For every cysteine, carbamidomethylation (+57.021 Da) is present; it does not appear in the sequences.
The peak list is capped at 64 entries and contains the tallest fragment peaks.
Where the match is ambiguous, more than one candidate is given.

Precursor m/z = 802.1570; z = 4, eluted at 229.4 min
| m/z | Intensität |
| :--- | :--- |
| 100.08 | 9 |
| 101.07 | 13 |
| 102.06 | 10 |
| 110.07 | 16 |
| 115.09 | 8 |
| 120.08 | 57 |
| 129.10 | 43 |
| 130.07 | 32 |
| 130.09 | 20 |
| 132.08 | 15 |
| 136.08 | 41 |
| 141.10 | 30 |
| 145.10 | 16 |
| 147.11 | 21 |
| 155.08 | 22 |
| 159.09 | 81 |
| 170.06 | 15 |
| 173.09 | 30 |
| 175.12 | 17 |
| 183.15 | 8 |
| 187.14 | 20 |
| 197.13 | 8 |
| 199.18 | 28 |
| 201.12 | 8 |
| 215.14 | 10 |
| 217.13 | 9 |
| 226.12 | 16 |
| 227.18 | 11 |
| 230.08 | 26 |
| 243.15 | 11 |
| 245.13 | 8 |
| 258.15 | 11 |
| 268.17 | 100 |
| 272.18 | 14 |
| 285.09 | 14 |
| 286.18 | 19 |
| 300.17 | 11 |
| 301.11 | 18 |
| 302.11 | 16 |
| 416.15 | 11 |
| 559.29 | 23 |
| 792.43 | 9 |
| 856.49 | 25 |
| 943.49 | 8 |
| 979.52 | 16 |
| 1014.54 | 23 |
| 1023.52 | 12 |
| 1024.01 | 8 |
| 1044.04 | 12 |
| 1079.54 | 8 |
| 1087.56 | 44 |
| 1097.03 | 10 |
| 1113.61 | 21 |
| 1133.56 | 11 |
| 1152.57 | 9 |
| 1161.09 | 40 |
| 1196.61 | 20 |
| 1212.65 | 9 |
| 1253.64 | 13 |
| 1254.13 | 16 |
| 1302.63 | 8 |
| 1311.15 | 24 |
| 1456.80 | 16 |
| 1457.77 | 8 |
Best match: ATILWDNAFSEMDRVPFVVAERVPWEK - very strong, 99%
Modified residues: none; Precursor mass error: -2.4 ppm; Explained intensity: 71%; Protein: Signal transducer and activator of transcription 6 (STAT6, P42226); Protein's organism: Homo sapiens; Neutral mass: 3204.599 Da; Order not shown by the fragments: A1-T2, L4-W5, N7-A8, M12-D13, R14-V15, P16-V18, E21-V23, P24-E26
Fragment ions: immonium E (102.06), immonium F (120.08), y1-H2O (129.10), y1-NH3 (130.09), a2 (145.10), y1 (147.11), b2-H2O (155.08), immonium W (159.09), b2 (173.09), TI-CO internal (187.14), VP internal (197.13), IL-CO internal (199.18), TI internal (215.14), PF-CO internal (217.13), IL internal (227.18), DN internal (230.08), PF internal (245.13), y2-H2O (258.15), b3-H2O (268.17), LW-CO internal (272.18), b3 (286.18), LW internal (300.17), DNA internal (301.11), WD internal (302.11), WDN internal (416.15), y4 (559.29), y14++ (856.49), y7 (943.49), y16++ (979.52), y8 (1014.54), y17++ (1044.04), y18++ (1087.56), y9 (1113.61), y19-NH3++ (1152.57), y19++ (1161.09), y21++ (1253.64), y22-NH3++ (1302.63), y22++ (1311.15), y12 (1456.80)

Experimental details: Sample source (organism): Homo sapiens. Experimental condition: material: peripheral blood mononuclear cells; treatment: untreated control; extract: cytoplasmic proteins; method: LC-MS/MS, Q Exactive. For digestion, trypsin was used. Acquired with HCD fragmentation.